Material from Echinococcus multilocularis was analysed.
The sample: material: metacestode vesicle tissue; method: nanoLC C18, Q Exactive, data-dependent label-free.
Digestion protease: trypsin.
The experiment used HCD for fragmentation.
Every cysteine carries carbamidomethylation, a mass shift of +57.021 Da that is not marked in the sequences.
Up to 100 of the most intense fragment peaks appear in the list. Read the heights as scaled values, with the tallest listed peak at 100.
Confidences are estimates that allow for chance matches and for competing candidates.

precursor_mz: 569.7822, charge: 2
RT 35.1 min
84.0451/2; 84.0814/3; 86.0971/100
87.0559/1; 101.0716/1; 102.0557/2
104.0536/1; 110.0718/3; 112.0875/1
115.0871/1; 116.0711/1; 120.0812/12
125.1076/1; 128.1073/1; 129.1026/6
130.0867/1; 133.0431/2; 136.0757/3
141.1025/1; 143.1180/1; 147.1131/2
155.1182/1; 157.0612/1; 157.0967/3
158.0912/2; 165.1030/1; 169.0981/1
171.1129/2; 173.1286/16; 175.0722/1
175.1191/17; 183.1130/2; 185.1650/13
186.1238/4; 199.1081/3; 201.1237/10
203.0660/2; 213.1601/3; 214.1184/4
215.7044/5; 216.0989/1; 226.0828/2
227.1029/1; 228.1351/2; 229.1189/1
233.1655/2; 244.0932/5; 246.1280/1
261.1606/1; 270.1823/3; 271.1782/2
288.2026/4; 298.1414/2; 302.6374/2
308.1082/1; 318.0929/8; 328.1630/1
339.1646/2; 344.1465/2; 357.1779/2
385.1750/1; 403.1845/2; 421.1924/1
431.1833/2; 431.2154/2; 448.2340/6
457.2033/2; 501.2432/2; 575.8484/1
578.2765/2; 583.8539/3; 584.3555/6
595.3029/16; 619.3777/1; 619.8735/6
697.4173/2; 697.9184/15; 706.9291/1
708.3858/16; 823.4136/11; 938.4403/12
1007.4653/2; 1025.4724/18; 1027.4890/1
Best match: ISDDLFCLR 0.99
Modified residues: only the fixed ones
Elemental formula: C49H79N13O16S
Calculated monoisotopic mass: 1137.5488 Da
Precursor error: +0.9 ppm
Bonds covered: 8 of 8
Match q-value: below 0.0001
Ions assigned: y1 (175.1191), y2 (288.2026), y3 (448.2340), y4 (595.3029), y5 (708.3858), y6 (823.4136), y7 (938.4403), y8 (1025.4724), b2 (201.1237), y1-NH3 (158.0912), y2-NH3 (271.1782), y4-NH3 (578.2765), y8-H2O (1007.4653), b2-H2O (183.1130), b3-H2O (298.1414), a2 (173.1286), int. SD-CO (175.0722), int. SD (203.0660), int. DL (229.1189), int. LF-CO (233.1655), int. LF (261.1606), int. FC (308.1082), int. SDD (318.0929), int. DDL (344.1465), int. LFC (421.1924), imm(L/I) (86.0971), imm(R-NH3) (112.0875), imm(F) (120.0812), imm(C(cam)) (133.0431)